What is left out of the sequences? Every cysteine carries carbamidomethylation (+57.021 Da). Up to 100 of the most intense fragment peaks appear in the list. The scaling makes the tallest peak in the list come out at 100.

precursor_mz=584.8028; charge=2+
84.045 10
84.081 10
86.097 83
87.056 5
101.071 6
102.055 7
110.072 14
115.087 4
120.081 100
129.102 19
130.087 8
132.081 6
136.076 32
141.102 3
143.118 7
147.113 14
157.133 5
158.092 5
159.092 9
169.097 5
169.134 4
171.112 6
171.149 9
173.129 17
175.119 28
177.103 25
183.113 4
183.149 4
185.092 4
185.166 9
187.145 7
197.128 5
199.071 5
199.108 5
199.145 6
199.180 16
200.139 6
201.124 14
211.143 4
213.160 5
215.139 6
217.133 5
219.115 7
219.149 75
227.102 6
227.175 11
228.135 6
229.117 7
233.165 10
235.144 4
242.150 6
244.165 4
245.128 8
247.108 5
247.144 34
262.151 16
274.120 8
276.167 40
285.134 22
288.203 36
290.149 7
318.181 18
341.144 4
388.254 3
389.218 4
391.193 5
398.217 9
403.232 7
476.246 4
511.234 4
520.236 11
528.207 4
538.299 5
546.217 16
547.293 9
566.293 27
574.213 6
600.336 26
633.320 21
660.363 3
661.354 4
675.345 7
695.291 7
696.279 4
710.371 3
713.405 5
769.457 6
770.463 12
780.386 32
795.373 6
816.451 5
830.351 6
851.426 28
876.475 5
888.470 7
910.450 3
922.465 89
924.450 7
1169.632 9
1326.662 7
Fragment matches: 84.045: imm(E-H2O); 86.097: imm(L/I); 102.055: imm(E); 120.081: imm(F); 143.118: int VA-CO; 158.092: y1-NH3; 171.112: int VA; 175.119: y1; 219.115: int AF; 219.149: a2; 242.150: int VAA; 247.144: b2; 276.167: y2; 290.149: int AAF; 318.181: b3; 389.218: b4; 391.193: y3; 403.232: int AAFL; 520.236: y4; 633.320: y5; 780.386: y6; 851.426: y7; 922.465: y8
Peptide call: FVAAFLEDTR
Est. probability: 99%
Modifications: none
Formula: C54H81N13O16
Monoisotopic mass: 1167.5924 Da
Precursor mass error: -1.2 ppm
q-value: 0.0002
Source protein: chitin synthase (SMACR_01800, A0A8S9A744)
Neutral mass: 1167.591 Da
Residues whose order the peaks leave open: F1-V2

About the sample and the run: Sample origin: Sordaria macrospora. The study asks which proteins interact with the putative nucleoporin POM33 in Sordaria macrospora, and whether it anchors the STRIPAK complex. TagRFP-T pulldowns from a POM33-TagRFP-T complemented deletion strain were compared with a free TagRFP-T control strain, with three biological replicates in two independent experiments, followed by label-free quantification. Experimental condition: material: mycelium; medium: biomalt maize medium (BMM), liquid; time: 3 days growth; extract: anti-TagRFP-T pulldown, in-gel tryptic digest. Cleaved with trypsin. Recorded on Q Exactive HF. Fragments with a clear isotope pattern were recalculated as singly charged ions.